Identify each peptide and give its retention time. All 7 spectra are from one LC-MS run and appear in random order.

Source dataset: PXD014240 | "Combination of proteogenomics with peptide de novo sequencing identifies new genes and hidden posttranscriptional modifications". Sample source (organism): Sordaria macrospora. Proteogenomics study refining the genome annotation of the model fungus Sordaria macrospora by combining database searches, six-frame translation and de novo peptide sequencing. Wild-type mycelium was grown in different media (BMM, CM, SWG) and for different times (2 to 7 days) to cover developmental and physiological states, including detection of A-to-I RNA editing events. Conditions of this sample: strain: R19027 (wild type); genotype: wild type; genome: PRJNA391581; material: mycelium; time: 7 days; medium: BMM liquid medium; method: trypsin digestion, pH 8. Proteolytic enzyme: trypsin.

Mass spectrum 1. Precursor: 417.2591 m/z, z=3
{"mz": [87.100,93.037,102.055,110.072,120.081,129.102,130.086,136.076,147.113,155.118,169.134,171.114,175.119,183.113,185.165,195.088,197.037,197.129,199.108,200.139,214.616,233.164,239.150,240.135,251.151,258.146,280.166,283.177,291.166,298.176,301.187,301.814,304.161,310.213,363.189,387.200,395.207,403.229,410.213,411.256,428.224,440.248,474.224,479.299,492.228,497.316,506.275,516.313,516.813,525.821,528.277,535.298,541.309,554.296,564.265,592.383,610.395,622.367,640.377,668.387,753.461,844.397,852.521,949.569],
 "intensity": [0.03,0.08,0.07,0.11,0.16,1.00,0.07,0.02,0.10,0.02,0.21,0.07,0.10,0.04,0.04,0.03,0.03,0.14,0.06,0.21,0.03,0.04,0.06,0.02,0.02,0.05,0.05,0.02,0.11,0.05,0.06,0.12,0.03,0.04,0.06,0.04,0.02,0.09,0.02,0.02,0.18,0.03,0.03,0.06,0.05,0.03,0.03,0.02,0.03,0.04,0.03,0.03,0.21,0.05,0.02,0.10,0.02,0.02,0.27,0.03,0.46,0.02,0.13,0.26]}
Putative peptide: AKTPVLVLHGSK - 99%
Marked peaks: 110.072 is imm(H) | 129.102 is y(1)-H2O | 130.086 is y(1)-NH3 | 147.113 is y(1) | 169.134 is PV-CO internal | 171.114 is TP-CO internal | 183.113 is b(2)-NH3 | 195.088 is HG internal | 197.129 is PV internal | 199.108 is TP internal | 200.139 is b(2) | 214.616 is y(4)++ | 251.151 is LH internal | 280.166 is TPV-H2O internal | 283.177 is b(3)-H2O | 291.166 is y(3) | 298.176 is TPV internal | 301.187 is b(3) | 310.213 is PVL internal | 410.213 is y(4)-H2O | 411.256 is precursor-H2O+++ | 428.224 is y(4) | 479.299 is b(5)-H2O | 516.813 is y(10)-H2O++ | 525.821 is y(10)++ | 541.309 is y(5) | 592.383 is b(6)-H2O | 610.395 is b(6) | 622.367 is y(6)-H2O | 640.377 is y(6) | 753.461 is y(7) | 852.521 is y(8)
RT (min): 13.3

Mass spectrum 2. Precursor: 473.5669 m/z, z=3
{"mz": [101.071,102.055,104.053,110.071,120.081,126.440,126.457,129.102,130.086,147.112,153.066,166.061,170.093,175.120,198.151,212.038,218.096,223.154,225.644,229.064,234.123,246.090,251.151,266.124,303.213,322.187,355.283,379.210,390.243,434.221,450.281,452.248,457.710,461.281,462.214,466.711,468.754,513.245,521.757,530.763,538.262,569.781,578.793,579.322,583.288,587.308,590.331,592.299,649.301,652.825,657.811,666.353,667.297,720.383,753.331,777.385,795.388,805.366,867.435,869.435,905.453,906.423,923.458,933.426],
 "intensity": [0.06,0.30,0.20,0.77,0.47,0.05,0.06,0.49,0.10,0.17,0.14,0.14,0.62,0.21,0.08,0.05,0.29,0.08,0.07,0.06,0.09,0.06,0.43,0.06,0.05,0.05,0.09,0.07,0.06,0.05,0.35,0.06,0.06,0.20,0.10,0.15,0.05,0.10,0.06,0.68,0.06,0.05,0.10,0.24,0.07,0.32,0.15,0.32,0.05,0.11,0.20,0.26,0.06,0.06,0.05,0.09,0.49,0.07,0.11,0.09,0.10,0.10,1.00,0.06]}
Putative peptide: NMLHQESEFRK - 99%
Marked peaks: 101.071 is imm(Q) | 102.055 is imm(E) | 104.053 is imm(M) | 110.071 is imm(H) | 120.081 is imm(F) | 129.102 is y(1)-H2O | 130.086 is y(1)-NH3 | 147.112 is y(1) | 218.096 is a(2) | 223.154 is LH-CO internal | 225.644 is y(3)++ | 229.064 is b(2)-NH3 | 246.090 is b(2) | 251.151 is LH internal | 266.124 is HQ internal | 303.213 is y(2) | 379.210 is LHQ internal | 450.281 is y(3) | 521.757 is y(8)-H2O++ | 530.763 is y(8)++ | 578.793 is y(9)-NH3++ | 579.322 is y(4) | 587.308 is y(9)++ | 652.825 is y(10)++ | 666.353 is y(5) | 753.331 is b(6) | 777.385 is y(6)-H2O | 795.388 is y(6) | 905.453 is y(7)-H2O | 906.423 is y(7)-NH3 | 923.458 is y(7)
RT (min): 8.9

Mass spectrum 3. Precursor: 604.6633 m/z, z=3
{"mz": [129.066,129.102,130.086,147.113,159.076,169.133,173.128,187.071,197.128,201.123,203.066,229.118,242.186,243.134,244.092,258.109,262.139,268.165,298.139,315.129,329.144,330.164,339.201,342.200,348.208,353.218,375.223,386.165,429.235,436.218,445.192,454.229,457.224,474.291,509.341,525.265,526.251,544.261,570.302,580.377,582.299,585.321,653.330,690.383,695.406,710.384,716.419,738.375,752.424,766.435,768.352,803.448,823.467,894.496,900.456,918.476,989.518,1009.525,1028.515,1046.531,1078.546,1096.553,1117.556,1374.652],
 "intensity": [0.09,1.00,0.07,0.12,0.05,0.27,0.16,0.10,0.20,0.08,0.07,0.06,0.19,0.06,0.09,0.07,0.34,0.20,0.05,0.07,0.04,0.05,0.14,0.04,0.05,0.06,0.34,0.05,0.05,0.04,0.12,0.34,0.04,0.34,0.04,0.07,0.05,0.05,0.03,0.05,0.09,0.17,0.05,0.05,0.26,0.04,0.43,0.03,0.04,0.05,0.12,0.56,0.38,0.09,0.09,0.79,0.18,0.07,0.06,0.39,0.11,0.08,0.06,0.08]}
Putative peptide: LKPVAADAGADSIEVLDK - 99%
Marked peaks: 129.066 is AG internal | 129.102 is y(1)-H2O | 130.086 is y(1)-NH3 | 147.113 is y(1) | 159.076 is AD-CO internal | 169.133 is PV-CO internal | 173.128 is SI-CO internal | 187.071 is AD internal | 197.128 is PV internal | 201.123 is SI internal | 203.066 is DS internal | 229.118 is EV internal | 242.186 is b(2) | 243.134 is IE internal | 244.092 is DAG internal | 258.109 is AAD internal | 262.139 is y(2) | 268.165 is PVA internal | 315.129 is ADAG internal | 329.144 is AADA internal | 330.164 is SIE internal | 339.201 is b(7)-H2O++ | 342.200 is IEV internal | 348.208 is b(7)++ | 375.223 is y(3) | 429.235 is SIEV internal | 445.192 is DSIE internal | 454.229 is PVAAD internal | 457.224 is EVLD internal | 474.291 is y(4) | 509.341 is b(5) | 525.265 is PVAADA internal | 580.377 is b(6) | 585.321 is y(5)-H2O | 695.406 is b(7) | 710.384 is b(15)-H2O++ | 716.419 is y(6) | 766.435 is b(8) | 803.448 is y(7) | 823.467 is b(9) | 894.496 is b(10) | 900.456 is y(8)-H2O | 918.476 is y(8) | 989.518 is y(9) | 1009.525 is b(11) | 1028.515 is y(10)-H2O | 1046.531 is y(10) | 1078.546 is b(12)-H2O | 1096.553 is b(12) | 1117.556 is y(11) | 1374.652 is y(14)
RT (min): 45.9

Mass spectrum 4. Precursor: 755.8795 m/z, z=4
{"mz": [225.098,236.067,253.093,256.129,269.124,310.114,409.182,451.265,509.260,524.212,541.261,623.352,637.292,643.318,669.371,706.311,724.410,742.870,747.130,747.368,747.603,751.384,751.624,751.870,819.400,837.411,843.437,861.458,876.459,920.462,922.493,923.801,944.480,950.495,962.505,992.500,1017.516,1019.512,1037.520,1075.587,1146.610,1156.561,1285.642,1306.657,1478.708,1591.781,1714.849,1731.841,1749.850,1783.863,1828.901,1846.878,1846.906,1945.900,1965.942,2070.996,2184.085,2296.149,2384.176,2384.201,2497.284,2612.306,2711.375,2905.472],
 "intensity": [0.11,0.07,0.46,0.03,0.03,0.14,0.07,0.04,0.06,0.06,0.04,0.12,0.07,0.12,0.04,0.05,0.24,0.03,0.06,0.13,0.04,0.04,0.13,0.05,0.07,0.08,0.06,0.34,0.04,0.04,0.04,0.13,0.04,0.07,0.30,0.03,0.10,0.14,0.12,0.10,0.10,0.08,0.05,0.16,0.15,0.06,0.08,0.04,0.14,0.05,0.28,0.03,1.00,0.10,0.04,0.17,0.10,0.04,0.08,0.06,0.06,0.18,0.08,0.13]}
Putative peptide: DHGVDISLISHPGTIGDC(cam)ALTHTTAYIR - 99%
Marked peaks: 225.098 is a(2) | 253.093 is b(2) | 256.129 is PGT internal | 310.114 is b(3) | 409.182 is b(4) | 451.265 is y(3) | 524.212 is b(5) | 541.261 is PGTIGD internal | 623.352 is y(5) | 637.292 is b(6) | 706.311 is b(7)-H2O | 751.384 is precursor-H2O++++ | 751.624 is precursor-NH3++++ | 751.870 is precursor-NH3++++ isotope | 819.400 is b(8)-H2O | 837.411 is b(8) | 843.437 is y(7)-H2O | 861.458 is y(7) | 922.493 is a(9) | 944.480 is y(8)-H2O | 950.495 is b(9) | 962.505 is y(8) | 992.500 is y(18)++ | 1019.512 is b(10)-H2O | 1037.520 is b(10) | 1075.587 is y(9) | 1146.610 is y(10) | 1156.561 is b(11)-H2O | 1306.657 is y(11) | 1478.708 is y(13) | 1591.781 is y(14) | 1714.849 is b(17) | 1731.841 is y(16)-H2O | 1749.850 is y(16) | 1828.901 is y(17)-H2O | 1846.906 is y(17) | 1945.900 is b(19) | 1965.942 is y(18)-H2O | 2070.996 is y(19) | 2184.085 is y(20) | 2384.201 is y(22) | 2497.284 is y(23) | 2612.306 is y(24) | 2711.375 is y(25) | 2905.472 is y(27)
RT (min): 63.6

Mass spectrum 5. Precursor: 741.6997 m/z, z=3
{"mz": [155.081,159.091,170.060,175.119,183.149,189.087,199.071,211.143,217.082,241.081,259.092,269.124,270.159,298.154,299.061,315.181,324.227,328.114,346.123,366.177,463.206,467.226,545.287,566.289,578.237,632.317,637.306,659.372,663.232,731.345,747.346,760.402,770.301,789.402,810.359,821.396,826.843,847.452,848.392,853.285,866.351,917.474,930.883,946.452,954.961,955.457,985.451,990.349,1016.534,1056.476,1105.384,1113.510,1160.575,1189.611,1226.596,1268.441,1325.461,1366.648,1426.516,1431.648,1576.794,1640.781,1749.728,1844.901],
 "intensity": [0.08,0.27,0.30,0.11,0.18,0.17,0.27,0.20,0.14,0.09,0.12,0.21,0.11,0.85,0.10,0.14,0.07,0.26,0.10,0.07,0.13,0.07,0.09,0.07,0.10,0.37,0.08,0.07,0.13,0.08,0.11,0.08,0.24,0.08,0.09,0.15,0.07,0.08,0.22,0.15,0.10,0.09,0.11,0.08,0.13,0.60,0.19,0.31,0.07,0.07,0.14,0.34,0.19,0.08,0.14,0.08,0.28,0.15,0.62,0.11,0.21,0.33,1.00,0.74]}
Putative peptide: WKPGNPIGM(ox)IGAHTDSPC(cam)LR - 99%
Marked peaks: 159.091 is imm(W) | 175.119 is y(1) | 269.124 is PGN internal | 298.154 is b(2)-NH3 | 315.181 is b(2) | 366.177 is PGNP internal | 545.287 is y(4) | 632.317 is y(5) | 747.346 is y(6) | 848.392 is y(7) | 954.961 is y(18)++ | 985.451 is y(8) | 1113.510 is y(10) | 1226.596 is y(11) | 1366.648 is y(13)-CH4SO | 1576.794 is y(15)-CH4SO | 1640.781 is y(15) | 1844.901 is y(18)-CH4SO
Apparently also in the isolation window: DTEEPLLTGYDHC(cam)DDC(cam)QR [z=3] - 217.082 is b(2) | 346.123 is b(3) | 463.206 is y(3) | 578.237 is y(4) | 990.349 is y(7) | 1105.384 is y(8) | 1268.441 is y(9) | 1325.461 is y(10) | 1426.516 is y(11) | 1749.728 is y(14)
RT (min): 42.3

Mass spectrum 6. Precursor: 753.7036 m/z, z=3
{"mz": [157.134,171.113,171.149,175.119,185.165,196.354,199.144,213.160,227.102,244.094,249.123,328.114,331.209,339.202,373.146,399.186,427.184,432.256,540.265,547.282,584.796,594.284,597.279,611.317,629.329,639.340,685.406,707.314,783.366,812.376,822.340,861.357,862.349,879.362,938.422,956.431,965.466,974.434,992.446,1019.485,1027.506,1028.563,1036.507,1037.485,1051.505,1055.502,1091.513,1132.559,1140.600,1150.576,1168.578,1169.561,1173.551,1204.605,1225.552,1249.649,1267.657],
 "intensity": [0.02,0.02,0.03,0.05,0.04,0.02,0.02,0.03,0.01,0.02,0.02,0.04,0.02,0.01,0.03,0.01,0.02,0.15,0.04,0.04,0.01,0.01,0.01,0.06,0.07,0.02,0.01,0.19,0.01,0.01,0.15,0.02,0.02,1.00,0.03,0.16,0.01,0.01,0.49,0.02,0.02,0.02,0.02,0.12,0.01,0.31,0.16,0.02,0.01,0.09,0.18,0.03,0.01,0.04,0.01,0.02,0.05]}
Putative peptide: VGSLGSQPDDVLVLGDC(cam)DTGVR - 99%
Marked peaks: 171.113 is LG internal | 175.119 is y(1) | 185.165 is VL-CO internal | 213.160 is VL internal | 328.114 is PDD internal | 331.209 is y(3) | 339.202 is b(4)-H2O | 427.184 is PDDV internal | 432.256 is y(4) | 540.265 is PDDVL internal | 547.282 is y(5) | 594.284 is y(11)-NH3++ | 611.317 is b(7)-H2O | 629.329 is b(7) | 707.314 is y(6) | 822.340 is y(7) | 861.357 is y(8)-H2O | 879.362 is y(8) | 938.422 is b(10)-H2O | 956.431 is b(10) | 974.434 is y(9)-H2O | 992.446 is y(9) | 1027.506 is a(11) | 1037.485 is b(11)-H2O | 1055.502 is b(11) | 1091.513 is y(10) | 1150.576 is b(12)-H2O | 1168.578 is b(12) | 1204.605 is y(11) | 1249.649 is b(13)-H2O | 1267.657 is b(13)
RT (min): 67.4

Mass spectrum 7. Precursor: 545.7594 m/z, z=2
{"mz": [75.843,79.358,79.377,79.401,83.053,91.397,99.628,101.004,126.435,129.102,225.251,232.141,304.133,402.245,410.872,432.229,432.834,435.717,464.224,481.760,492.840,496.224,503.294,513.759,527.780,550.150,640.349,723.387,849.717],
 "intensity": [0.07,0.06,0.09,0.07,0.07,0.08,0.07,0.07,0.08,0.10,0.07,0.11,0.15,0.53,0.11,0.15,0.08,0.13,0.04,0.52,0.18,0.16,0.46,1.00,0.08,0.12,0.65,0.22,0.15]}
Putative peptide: VGM(ox)M(ox)HTGLGR - 99%
Marked peaks: 129.102 is a(2) | 232.141 is y(2) | 304.133 is b(3) | 402.245 is y(4) | 464.224 is y(9)-CH4SO++ | 496.224 is y(9)++ | 503.294 is y(5) | 513.759 is precursor-CH4SO++ | 640.349 is y(6) | 723.387 is y(7)-CH4SO
RT (min): 2.8